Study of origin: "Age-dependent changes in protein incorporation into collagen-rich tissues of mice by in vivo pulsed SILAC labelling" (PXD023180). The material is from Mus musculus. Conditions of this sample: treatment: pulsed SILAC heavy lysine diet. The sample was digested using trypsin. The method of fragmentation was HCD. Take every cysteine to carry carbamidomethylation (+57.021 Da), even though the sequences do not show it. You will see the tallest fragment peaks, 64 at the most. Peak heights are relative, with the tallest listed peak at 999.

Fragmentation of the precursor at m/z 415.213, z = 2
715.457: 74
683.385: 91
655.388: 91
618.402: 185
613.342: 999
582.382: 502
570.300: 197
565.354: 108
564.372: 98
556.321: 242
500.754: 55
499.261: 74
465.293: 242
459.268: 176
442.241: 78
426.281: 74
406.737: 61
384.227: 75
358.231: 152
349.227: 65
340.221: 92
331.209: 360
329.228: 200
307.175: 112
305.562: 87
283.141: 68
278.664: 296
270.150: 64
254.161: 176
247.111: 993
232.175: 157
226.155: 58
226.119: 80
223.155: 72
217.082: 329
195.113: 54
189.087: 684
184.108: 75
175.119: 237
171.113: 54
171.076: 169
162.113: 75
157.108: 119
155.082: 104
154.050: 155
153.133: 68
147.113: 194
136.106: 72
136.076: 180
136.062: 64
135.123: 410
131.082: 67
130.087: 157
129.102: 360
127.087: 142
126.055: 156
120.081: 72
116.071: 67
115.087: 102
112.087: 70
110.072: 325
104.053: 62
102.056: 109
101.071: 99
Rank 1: SEGPQGVR
Estimated confidence: 99%
Modified residues: none | Chemical formula: C33H56N12O13 | Theoretical neutral mass: 828.4090 Da | Matched intensity: 36% | Protein match: Collagen alpha-1(I) chain (Col1a1, P11087) | Position in protein: 352-359 | Species: Mus musculus | Neutral mass: 828.411 Da | Cleavage: one end was not made by the enzyme | Order taken from the database: S1-E2, G6-V7
Assigned peaks:
imm(Q)	101.071
imm(E)	102.056
imm(R-NH3)	112.087
y1-H2O	157.108
y1	175.119
a2	189.087
b2	217.082
y5-NH3++	270.150
y5++	278.664
internal GPQ	283.141
y6++	307.175
y3	331.209
y4-NH3	442.241
y4	459.268
y5	556.321
y6	613.342